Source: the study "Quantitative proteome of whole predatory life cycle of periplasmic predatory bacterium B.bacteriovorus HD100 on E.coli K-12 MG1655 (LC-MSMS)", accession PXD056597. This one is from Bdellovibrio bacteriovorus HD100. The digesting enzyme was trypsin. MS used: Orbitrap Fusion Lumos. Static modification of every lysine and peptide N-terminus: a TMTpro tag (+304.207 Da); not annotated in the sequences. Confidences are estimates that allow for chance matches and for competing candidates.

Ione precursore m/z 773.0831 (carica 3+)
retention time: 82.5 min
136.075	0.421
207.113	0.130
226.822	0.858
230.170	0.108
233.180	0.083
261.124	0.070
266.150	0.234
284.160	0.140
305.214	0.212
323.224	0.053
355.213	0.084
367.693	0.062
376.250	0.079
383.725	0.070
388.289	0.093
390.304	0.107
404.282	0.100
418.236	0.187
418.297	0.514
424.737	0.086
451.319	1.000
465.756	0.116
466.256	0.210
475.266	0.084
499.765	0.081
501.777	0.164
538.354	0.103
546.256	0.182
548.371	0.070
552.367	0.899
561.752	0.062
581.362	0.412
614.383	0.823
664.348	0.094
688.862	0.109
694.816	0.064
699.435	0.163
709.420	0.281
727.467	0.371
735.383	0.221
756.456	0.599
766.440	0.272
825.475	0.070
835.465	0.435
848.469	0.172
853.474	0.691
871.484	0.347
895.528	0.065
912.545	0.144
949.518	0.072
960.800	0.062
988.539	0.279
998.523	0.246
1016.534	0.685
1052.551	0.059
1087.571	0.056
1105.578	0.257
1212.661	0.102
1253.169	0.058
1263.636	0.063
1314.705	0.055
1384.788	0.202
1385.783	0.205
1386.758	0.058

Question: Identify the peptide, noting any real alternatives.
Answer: IYQGSYPVSFDGFTK
Certainty: high, 99%

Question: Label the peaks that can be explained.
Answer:
ion	m/z
y1	451.319
y2	552.367
y3	699.435
y4	756.456
y5	871.484
y7	1105.578
b1	418.297
b2	581.362
b3	709.420
b4	766.440
b5	853.474
b6	1016.534
b8	1212.661
y7-18	1087.571
b5-18	835.465
b6-18	998.523
a1	390.304
a5	825.475
a6	988.539
internal-YP	261.124
internal-PVS-18	266.150
internal-PVS	284.160
internal-PVSFD	546.256
imm(Y)	136.075
tag ion	305.214

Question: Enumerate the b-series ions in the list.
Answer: b1, b2, b3, b4, b5, b6 and b8.

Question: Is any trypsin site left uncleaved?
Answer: Missed sites: 0.

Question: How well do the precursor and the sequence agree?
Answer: The error is -0.5 ppm relative to the theoretical m/z of 773.0835.